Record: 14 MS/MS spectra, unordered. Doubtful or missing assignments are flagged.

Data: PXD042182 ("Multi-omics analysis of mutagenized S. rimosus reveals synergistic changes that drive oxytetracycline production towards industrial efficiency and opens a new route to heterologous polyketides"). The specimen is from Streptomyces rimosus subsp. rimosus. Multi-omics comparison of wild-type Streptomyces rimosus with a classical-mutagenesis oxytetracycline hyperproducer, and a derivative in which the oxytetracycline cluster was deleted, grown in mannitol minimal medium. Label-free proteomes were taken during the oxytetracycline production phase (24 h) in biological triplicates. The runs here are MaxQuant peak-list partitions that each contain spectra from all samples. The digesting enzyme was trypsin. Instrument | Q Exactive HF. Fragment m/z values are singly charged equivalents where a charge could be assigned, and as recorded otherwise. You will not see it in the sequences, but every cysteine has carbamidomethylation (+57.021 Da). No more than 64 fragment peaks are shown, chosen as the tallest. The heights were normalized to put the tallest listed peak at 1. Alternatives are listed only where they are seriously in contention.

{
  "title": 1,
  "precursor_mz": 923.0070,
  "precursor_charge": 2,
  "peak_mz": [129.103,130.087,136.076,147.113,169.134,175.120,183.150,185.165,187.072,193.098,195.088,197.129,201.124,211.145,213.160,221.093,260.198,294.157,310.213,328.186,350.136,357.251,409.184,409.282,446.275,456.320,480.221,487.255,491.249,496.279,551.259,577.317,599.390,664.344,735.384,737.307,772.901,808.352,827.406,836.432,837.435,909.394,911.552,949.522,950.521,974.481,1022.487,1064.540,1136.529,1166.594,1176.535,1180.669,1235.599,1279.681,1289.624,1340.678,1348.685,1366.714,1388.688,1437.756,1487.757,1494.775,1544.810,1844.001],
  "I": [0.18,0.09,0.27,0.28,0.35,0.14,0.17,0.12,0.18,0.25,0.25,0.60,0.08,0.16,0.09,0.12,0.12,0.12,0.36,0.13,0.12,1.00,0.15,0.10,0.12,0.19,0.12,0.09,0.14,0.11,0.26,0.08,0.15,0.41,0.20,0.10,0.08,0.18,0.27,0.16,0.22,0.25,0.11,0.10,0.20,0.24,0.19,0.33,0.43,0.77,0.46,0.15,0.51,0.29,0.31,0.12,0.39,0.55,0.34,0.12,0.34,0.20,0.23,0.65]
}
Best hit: HGVDAAIYFSDIVVPLK picked at isotope +1
Match confidence: almost certain, 99%
Residues whose order the peaks leave open: H1-G2, S10-D11
Assignments:
357.251  y3
1844.001  precursor
1176.535  b11
664.344  b7
310.213  internal VPL
1388.688  b13
1487.757  b14
1289.624  b12
147.113  y1
136.076  Y immonium
827.406  b8
551.259  b6
195.088  b2
974.481  b9
456.320  y4
129.103  y1-H2O
1180.669  y10
409.184  b4
328.186  internal DIV
480.221  b5
350.136  internal FSD
294.157  b3
260.198  y2
409.282  internal IVVP
130.087  y1-NH3

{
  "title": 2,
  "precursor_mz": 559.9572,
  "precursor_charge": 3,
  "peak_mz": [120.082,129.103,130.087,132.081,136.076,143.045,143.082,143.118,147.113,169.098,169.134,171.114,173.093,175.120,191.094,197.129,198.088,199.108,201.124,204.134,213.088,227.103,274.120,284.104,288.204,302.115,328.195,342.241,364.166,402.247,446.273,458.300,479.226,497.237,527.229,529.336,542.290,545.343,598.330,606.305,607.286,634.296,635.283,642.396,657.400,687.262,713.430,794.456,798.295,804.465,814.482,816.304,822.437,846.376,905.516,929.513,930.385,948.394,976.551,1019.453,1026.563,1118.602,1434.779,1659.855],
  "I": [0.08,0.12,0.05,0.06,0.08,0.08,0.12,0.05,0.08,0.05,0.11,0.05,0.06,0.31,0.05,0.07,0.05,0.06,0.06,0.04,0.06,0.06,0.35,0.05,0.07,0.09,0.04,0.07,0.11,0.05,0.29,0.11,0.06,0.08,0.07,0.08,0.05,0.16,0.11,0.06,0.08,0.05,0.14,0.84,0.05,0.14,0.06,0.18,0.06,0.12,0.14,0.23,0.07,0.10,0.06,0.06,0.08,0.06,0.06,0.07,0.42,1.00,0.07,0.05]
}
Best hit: QDLSAHPDTAPVTGLR
Match confidence: almost certain, 99%
Residues whose order the peaks leave open: Q1-D2, L3-H6, T13-G14
Assignments:
642.396  y6
1026.563  y10
175.120  y1
446.273  y4
545.343  y5
814.482  y8
635.283  b6-NH3
846.376  b8-H2O
497.237  b5-H2O
1019.453  b10-NH3
1434.779  y14
288.204  y2
713.430  y7
929.513  y9
634.296  b6-H2O
328.195  y3-NH3

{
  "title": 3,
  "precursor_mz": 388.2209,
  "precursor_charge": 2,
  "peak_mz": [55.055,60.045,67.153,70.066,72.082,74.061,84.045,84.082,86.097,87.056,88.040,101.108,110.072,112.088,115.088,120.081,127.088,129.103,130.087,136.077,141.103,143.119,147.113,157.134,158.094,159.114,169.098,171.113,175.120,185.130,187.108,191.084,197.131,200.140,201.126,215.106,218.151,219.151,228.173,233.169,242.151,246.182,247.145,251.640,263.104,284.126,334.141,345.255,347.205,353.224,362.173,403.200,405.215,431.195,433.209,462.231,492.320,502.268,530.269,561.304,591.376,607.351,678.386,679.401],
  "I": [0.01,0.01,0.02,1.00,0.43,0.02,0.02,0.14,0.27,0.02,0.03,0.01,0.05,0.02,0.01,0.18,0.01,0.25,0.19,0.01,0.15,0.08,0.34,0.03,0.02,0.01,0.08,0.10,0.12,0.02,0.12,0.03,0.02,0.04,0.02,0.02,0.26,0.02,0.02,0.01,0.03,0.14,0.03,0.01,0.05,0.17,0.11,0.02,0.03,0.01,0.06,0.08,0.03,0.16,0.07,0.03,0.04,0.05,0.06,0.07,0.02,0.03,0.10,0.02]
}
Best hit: PADFVVK
Match confidence: almost certain, 99%
Specificity: one end was not made by the enzyme
Residues whose order the peaks leave open: none
Assignments:
70.066  P immonium
72.082  V immonium
147.113  y1
129.103  y1-H2O
130.087  y1-NH3
120.081  F immonium
284.126  b3
431.195  b4
141.103  a2
84.082  K-NH3 immonium
246.182  y2
334.141  internal ADF
678.386  y6
169.098  b2
403.200  a4
433.209  internal ADFV
530.269  b5
362.173  internal DFV
263.104  internal DF
502.268  a5
492.320  y4
607.351  y5
88.040  D immonium
247.145  internal FV
219.151  internal FV-CO
228.173  y2-H2O
345.255  y3
101.108  K immonium

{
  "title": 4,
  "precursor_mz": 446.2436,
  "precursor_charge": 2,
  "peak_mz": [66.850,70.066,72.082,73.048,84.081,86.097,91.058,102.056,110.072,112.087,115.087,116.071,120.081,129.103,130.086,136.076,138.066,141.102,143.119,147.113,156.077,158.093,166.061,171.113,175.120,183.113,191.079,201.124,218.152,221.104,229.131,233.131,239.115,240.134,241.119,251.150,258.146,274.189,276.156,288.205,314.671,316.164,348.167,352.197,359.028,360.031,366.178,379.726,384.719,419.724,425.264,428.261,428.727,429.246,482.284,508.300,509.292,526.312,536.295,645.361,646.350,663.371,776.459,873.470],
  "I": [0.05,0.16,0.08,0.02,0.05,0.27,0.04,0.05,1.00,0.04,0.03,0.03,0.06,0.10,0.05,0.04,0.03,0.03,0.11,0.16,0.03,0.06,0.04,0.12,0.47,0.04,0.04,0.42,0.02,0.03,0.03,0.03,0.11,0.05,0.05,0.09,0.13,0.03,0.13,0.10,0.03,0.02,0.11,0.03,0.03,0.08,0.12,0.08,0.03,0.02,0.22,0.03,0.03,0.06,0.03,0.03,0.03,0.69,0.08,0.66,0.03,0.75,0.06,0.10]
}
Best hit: DLHTHLR
Match confidence: almost certain, 99%
Specificity: one end was not made by the enzyme
Residues whose order the peaks leave open: none
Assignments:
110.072  H immonium
663.371  y5
526.312  y4
645.361  y5-H2O
175.120  y1
201.124  a2
86.097  L/I immonium
425.264  y3
366.178  b3
239.115  internal HT
348.167  b3-H2O
288.205  y2
251.150  internal LH
379.726  y6-H2O^2
158.093  y1-NH3
776.459  y6
112.087  R-NH3 immonium
221.104  internal HT-H2O
508.300  y4-H2O
352.197  internal LHT
646.350  y5-NH3

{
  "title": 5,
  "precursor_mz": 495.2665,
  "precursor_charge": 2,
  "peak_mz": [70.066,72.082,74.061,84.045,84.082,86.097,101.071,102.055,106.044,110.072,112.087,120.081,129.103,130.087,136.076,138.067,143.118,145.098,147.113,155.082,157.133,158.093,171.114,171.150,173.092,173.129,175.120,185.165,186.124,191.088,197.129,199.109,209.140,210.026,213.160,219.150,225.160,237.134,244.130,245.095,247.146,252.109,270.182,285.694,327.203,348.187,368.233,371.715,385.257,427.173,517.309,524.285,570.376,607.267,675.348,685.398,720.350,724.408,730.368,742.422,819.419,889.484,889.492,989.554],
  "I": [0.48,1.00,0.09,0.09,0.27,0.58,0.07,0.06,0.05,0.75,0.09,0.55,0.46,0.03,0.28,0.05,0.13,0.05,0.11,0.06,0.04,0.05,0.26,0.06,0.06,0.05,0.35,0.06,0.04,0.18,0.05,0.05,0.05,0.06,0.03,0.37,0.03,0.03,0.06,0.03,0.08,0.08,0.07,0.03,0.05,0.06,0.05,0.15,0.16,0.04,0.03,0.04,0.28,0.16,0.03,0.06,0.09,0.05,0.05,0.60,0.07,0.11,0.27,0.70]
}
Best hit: VAVLGSN[Deamidated]GSGK
Match confidence: more likely than not, 65%
Also possible: other - less likely, 35%
Assignments:
72.082  V immonium
86.097  L/I immonium
129.103  y1-H2O
84.082  K-NH3 immonium
171.114  b2
607.267  y7
143.118  a2
147.113  y1
720.350  y8
270.182  b3
819.419  y9
348.187  y4
186.124  y2-H2O
130.087  y1-NH3

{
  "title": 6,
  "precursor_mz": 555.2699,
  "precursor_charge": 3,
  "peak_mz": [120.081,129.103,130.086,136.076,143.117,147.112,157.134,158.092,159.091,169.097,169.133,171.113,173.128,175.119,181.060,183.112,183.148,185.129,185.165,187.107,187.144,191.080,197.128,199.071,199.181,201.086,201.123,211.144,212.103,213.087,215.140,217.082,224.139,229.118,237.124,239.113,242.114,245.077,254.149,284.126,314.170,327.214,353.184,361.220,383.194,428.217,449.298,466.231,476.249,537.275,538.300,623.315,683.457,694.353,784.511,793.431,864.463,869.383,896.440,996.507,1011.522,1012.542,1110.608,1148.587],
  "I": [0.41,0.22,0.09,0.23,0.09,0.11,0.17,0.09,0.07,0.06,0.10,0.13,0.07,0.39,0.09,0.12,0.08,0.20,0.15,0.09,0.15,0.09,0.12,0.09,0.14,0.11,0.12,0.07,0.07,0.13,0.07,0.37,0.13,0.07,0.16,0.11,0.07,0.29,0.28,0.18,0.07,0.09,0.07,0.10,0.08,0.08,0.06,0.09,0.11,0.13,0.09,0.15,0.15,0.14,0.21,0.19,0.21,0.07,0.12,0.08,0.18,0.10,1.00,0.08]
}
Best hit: DEAPTHFAVAFDVSR picked at isotope +2
Match confidence: almost certain, 99%
Residues whose order the peaks leave open: D1-E2, A3-T5, V13-S14
Assignments:
120.081  F immonium
175.119  y1
217.082  a2
245.077  b2
864.463  y8
1011.522  y9
623.315  y5
694.353  y6
476.249  y4
361.220  y3
158.092  y1-NH3
1148.587  y10
869.383  b8

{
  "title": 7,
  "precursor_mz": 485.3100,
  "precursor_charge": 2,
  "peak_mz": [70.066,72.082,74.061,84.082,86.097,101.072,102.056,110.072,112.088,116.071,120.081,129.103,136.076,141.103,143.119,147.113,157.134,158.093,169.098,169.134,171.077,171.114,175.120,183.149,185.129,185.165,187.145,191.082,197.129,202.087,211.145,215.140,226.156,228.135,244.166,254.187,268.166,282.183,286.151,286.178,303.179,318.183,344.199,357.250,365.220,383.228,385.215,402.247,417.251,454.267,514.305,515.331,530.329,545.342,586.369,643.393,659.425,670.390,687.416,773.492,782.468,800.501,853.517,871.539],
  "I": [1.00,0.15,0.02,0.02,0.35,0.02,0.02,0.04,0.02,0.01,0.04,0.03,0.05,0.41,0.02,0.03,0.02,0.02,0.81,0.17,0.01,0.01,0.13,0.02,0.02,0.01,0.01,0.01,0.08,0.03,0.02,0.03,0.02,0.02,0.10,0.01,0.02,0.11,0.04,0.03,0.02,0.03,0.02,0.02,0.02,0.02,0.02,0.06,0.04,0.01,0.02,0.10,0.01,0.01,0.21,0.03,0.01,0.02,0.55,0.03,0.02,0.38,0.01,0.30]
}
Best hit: PVFVAVLPK
Match confidence: about even, 50%
Also possible: other - about even, 50%
Assignments:
70.066  P immonium
86.097  L/I immonium
169.134  a2
72.082  V immonium
244.166  y2
197.129  b2
120.081  F immonium
417.251  internal VFVA
773.492  y7
129.103  y1-H2O
318.183  internal FVA
147.113  y1
84.082  K-NH3 immonium
514.305  b5
226.156  y2-H2O
344.199  b3
357.250  y3

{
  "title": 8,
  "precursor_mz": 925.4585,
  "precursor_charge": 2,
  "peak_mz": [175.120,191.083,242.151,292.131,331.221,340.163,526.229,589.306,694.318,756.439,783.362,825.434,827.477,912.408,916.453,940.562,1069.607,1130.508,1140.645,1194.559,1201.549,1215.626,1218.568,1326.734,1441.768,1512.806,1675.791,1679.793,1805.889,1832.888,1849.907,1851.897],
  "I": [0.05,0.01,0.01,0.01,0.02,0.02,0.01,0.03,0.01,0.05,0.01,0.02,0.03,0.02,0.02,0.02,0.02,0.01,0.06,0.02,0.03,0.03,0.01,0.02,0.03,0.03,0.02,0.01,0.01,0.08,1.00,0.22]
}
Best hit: IGAYQVATEVNDEERR
Match confidence: highly likely, 90%
Specificity: one end was not made by the enzyme
Residues whose order the peaks leave open: I1-G2, Y4-V6, A7-D12
Assignments:
1849.907  precursor
175.120  y1
589.306  y4
1201.549  y10-NH3
916.453  precursor-H2O^2
331.221  y2
1675.791  b15
242.151  b3
1218.568  y10
1130.508  y9-NH3
1679.793  y14

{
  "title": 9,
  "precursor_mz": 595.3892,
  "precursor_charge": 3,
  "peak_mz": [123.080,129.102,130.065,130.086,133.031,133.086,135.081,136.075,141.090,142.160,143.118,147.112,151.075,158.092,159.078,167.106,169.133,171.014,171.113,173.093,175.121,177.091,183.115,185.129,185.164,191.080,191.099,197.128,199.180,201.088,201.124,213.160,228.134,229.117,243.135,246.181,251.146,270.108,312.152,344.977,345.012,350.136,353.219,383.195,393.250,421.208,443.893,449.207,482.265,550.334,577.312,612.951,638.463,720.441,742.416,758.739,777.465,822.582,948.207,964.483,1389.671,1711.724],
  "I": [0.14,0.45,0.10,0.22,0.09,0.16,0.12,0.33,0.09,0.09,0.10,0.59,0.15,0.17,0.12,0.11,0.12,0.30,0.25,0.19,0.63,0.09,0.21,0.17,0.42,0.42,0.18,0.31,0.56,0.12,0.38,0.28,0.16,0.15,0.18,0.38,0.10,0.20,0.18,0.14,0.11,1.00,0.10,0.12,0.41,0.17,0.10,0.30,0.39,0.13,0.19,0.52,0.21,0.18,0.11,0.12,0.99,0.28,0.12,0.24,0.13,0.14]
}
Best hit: KLLLVALAAIGGLLVYR picked at isotope +1
Match confidence: highly likely, 90%
Residues whose order the peaks leave open: K1-A6, L7-A8, A9-I10, G12-L13, L14-Y16
Assignments:
777.465  y7
175.121  y1
136.075  Y immonium
822.582  b8
638.463  b6
720.441  y6
158.092  y1-NH3
550.334  y4
169.133  b3-H2O^2

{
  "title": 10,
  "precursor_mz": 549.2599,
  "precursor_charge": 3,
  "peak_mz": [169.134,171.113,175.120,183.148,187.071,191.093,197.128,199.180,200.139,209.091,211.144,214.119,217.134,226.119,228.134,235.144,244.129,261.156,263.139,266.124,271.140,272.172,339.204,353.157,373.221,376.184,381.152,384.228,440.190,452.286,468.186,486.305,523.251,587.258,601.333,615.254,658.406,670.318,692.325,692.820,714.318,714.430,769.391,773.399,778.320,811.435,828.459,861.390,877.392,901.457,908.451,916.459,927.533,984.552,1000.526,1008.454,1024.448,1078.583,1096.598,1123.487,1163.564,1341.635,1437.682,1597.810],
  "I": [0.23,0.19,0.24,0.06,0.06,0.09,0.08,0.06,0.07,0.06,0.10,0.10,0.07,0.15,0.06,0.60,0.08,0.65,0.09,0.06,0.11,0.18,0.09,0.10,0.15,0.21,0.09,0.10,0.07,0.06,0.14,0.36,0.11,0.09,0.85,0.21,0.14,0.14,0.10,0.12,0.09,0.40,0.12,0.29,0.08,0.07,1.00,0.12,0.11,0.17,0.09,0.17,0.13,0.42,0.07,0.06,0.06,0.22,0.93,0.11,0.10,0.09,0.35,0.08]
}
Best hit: VYSDQHFVFFN[Deamidated]NK
Match confidence: highly likely, 95%
Residues whose order the peaks leave open: V1-Y2, S3-H6, N12-K13
Assignments:
261.156  y2
235.144  a2
376.184  y3
916.459  y7
468.186  internal SDQH
670.318  y5
769.391  y6
877.392  b7
523.251  y4
692.325  y11^2
381.152  internal DQH
263.139  b2
244.129  y2-NH3

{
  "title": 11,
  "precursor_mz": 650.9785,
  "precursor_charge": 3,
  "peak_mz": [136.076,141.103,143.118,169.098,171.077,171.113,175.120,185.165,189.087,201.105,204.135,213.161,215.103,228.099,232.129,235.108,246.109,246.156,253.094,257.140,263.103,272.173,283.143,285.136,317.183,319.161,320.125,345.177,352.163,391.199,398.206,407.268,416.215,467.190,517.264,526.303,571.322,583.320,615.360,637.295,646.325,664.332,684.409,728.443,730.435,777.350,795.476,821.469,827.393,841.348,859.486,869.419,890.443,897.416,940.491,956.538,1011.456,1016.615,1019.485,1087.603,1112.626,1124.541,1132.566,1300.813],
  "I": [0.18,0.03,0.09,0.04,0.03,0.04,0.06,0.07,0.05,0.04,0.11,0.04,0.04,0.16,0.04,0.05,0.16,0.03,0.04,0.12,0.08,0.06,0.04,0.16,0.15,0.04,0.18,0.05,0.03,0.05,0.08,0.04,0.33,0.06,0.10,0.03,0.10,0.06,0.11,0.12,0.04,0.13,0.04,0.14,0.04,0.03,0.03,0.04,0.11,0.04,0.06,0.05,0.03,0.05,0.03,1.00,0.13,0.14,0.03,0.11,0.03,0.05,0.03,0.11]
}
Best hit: AVDVHDPYNLYFTPN[Deamidated]GK
Match confidence: almost certain, 98%
Residues whose order the peaks leave open: A1-V2, D3-D6, P7-Y8, G16-K17
Assignments:
416.215  y4
136.076  Y immonium
664.332  y6
1011.456  b9
637.295  b6
827.393  y7
204.135  y2
517.264  y5
143.118  a2
398.206  y4-H2O
467.190  internal DVHD
897.416  b8
869.419  a8
391.199  internal YNL
1124.541  b10
171.113  b2
319.161  y3
646.325  y6-H2O
352.163  internal DVH

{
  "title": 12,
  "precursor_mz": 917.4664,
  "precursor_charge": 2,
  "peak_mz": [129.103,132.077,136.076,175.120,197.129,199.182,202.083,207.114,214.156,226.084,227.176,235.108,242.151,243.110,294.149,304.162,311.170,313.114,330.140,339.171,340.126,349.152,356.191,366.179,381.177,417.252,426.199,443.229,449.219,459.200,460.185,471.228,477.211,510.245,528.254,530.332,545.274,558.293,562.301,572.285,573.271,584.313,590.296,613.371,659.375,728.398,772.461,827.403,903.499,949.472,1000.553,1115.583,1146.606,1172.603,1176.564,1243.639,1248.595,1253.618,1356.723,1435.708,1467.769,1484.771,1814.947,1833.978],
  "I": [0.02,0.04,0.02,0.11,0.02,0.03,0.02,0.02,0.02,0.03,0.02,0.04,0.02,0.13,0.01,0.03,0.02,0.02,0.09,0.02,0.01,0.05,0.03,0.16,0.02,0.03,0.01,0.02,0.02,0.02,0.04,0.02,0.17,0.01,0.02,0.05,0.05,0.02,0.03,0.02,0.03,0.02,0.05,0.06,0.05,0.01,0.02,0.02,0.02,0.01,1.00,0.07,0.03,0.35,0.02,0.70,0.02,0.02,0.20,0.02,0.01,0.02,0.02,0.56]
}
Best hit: FSNQIAGDPMIELIER picked at isotope +1
Match confidence: almost certain, 99%
Residues whose order the peaks leave open: F1-S2
Assignments:
1000.553  y8
1243.639  y11
1172.603  y10
1356.723  y12
477.211  b4
243.110  internal NQ
175.120  y1
330.140  internal SNQ
1115.583  y9
590.296  b5
659.375  y5
530.332  y4
349.152  b3
460.185  b4-NH3
235.108  b2
562.301  a5
199.182  internal LI-CO
304.162  y2
573.271  b5-NH3
443.229  internal SNQI
558.293  y9^2
207.114  a2
772.461  y6
459.200  b4-H2O
202.083  internal SN
1484.771  y13
903.499  y7
227.176  internal LI
584.313  internal PMIEL
471.228  internal PMIE
214.156  internal QI-CO
242.151  internal QI
572.285  b5-H2O
449.219  a4
1467.769  y13-NH3

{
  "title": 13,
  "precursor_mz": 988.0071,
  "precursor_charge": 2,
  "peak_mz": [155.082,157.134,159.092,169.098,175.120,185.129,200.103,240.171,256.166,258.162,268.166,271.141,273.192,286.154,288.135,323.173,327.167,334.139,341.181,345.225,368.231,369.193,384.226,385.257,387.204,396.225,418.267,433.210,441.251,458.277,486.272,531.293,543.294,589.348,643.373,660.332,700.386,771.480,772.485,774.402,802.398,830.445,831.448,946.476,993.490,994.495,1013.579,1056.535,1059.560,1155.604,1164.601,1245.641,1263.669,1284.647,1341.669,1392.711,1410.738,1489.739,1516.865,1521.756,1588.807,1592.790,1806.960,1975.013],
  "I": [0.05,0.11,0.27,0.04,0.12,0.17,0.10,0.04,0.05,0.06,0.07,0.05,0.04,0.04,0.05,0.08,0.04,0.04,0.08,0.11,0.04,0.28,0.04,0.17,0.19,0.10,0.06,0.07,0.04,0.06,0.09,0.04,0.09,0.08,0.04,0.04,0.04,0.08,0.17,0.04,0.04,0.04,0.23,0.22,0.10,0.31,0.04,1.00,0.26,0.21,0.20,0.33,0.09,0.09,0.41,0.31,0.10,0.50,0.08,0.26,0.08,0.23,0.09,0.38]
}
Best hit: VTWVFGEVPEGLEADVAR picked at isotope +1
Match confidence: almost certain, 99%
Residues whose order the peaks leave open: V1-W3, P9-E10, G11-L12, A14-D15, V16-A17
Assignments:
1056.535  y10
1341.669  y13
369.193  b3-H2O
159.092  W immonium
831.448  y8 M+1
1155.604  y11
387.204  b3
175.120  y1
345.225  y3
486.272  b4
1284.647  y12
433.210  internal VFGE
458.277  a4
334.139  internal FGE
830.445  y8
660.332  y6
531.293  y5

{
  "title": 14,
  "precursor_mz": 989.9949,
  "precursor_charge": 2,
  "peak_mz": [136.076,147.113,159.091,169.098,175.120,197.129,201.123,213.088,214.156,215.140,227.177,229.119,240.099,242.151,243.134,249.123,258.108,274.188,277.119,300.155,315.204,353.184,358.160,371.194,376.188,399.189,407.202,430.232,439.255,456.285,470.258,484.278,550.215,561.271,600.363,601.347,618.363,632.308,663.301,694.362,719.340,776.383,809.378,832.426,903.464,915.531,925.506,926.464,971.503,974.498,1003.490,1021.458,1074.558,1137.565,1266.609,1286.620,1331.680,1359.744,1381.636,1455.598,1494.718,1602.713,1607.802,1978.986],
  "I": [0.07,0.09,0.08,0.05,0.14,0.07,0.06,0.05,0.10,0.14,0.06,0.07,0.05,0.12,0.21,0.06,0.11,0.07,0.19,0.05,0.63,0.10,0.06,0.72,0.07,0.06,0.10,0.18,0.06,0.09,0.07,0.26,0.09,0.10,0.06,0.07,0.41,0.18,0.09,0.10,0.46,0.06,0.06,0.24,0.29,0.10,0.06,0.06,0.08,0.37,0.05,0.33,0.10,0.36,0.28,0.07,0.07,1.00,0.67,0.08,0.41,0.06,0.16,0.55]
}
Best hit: LEQLLDEYAAISAMDPAK picked at isotope +1
Match confidence: almost certain, 99%
Residues whose order the peaks leave open: L1-E2, P16-A17
Assignments:
371.194  b3
1381.636  y13
315.204  y3
719.340  y7
1494.718  y14
974.498  y10
1137.565  y11
903.464  y9
1266.609  y12
484.278  b4
832.426  y8
243.134  b2
430.232  y4
632.308  y6
1607.802  y15
215.140  a2
242.151  internal QL
258.108  internal EQ
561.271  y5
353.184  b3-H2O
214.156  internal QL-CO
147.113  y1
456.285  a4
229.119  internal LD
136.076  Y immonium
201.123  y2-NH3
227.177  internal LL
358.160  internal LDE
169.098  internal PA
240.099  internal EQ-H2O
213.088  internal DP